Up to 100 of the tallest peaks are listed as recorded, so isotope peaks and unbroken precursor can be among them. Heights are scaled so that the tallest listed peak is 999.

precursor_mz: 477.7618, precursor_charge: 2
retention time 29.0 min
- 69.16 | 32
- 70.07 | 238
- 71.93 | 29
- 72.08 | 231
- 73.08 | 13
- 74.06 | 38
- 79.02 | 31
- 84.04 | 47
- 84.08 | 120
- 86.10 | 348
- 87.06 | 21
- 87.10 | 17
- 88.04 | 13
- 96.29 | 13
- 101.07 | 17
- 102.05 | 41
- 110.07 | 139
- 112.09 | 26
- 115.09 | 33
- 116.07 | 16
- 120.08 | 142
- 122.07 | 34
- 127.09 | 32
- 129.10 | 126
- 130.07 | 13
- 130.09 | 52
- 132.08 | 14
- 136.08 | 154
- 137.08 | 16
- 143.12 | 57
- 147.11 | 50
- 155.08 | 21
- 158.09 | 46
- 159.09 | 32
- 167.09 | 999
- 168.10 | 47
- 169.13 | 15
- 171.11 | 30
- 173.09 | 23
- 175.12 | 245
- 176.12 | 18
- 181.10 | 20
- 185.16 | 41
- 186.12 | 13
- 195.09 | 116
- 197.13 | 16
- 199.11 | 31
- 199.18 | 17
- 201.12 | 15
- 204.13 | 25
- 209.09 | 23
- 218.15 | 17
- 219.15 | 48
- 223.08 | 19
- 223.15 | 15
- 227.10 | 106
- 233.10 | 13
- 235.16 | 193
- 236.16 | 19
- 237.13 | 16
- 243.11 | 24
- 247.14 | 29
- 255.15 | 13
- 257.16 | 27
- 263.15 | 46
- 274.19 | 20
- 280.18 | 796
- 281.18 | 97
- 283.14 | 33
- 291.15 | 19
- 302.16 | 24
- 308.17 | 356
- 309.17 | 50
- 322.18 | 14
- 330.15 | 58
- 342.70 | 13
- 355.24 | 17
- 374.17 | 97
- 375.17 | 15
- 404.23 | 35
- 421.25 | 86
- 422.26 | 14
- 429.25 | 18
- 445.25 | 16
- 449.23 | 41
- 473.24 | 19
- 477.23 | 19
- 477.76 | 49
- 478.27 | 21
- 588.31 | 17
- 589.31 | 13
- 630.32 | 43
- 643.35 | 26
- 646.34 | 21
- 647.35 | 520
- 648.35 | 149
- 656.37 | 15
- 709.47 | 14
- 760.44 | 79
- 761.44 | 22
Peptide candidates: {"(+57.02)-HIPEFVR": "45%", "H(+57.02)IPEFVR": "45%"}
Source protein: Citrate synthase (gltA, P0ABH7)
Location: 284-290
Protein's organism: Escherichia coli
Measured neutral mass: 953.509 Da
Labelled peaks, assuming the first: {"167.09": "a1+", "280.18": "a2+", "647.35": "y5+", "308.17": "b2+", "86.10": "immonium L/I", "175.12": "y1+", "70.07": "immonium P", "72.08": "immonium V", "648.35": "y5+ isotope", "120.08": "immonium F", "110.07": "immonium H", "195.09": "b1+", "227.10": "int(PE)", "281.18": "a2+ isotope", "374.17": "int(PEF)", "421.25": "y3+", "760.44": "y6+", "309.17": "b2+ isotope", "477.76": "prec++", "219.15": "int(FV-CO)", "168.10": "a1+ isotope", "84.04": "immonium E-H2O", "158.09": "y1-NH3+", "630.32": "y5-NH3+", "102.05": "immonium E", "404.23": "y3-NH3+", "199.11": "int(PE-CO)", "247.14": "int(FV)", "257.16": "y2-NH3+", "112.09": "immonium R-NH3", "209.09": "int(PE-H2O)", "761.44": "y6+ isotope", "478.27": "prec++ isotope", "274.19": "y2+", "473.24": "int(PEFV)", "176.12": "y1+ isotope", "87.10": "immonium L/I isotope", "375.17": "int(PEF) isotope", "422.26": "y3+ isotope", "73.08": "immonium V isotope"}

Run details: Sample organism: Escherichia coli. Digestion of the proteins employed trypsin. These are HCD spectra acquired on Q Exactive.